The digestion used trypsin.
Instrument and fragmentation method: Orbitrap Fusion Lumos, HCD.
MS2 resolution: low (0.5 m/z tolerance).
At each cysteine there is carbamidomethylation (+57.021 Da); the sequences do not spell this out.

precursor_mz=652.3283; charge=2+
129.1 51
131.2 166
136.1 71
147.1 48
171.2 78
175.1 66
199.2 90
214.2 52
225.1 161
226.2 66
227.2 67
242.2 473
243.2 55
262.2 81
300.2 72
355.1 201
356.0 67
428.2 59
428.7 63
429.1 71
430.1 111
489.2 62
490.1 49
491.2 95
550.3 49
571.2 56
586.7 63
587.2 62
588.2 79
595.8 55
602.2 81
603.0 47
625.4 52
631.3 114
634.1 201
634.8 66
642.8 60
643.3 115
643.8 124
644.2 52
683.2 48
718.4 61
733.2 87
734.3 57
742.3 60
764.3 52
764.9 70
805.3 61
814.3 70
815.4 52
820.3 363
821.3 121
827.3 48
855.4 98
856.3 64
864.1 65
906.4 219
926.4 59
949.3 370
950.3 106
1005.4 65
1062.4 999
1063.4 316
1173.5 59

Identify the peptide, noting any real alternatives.
1) LQLESELNDSR	confident

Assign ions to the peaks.
175.1 [y1] | 262.2 [y2] | 491.2 [y4] | 733.2 [y6] | 820.3 [y7] | 949.3 [y8] | 1062.4 [y9] | 595.8 [y10(2+)] | 242.2 [b2] | 355.1 [b3] | 571.2 [b5] | 587.2 [y5-NH3] | 1173.5 [y10-NH3] | 225.1 [b2-NH3] | 683.2 [b6-NH3] | 214.2 [a2] | 643.3 [precursor-H2O(2+)] | 356.0 [b3+i] | 821.3 [y7+i] | 950.3 [y8+i] | 1063.4 [y9+i]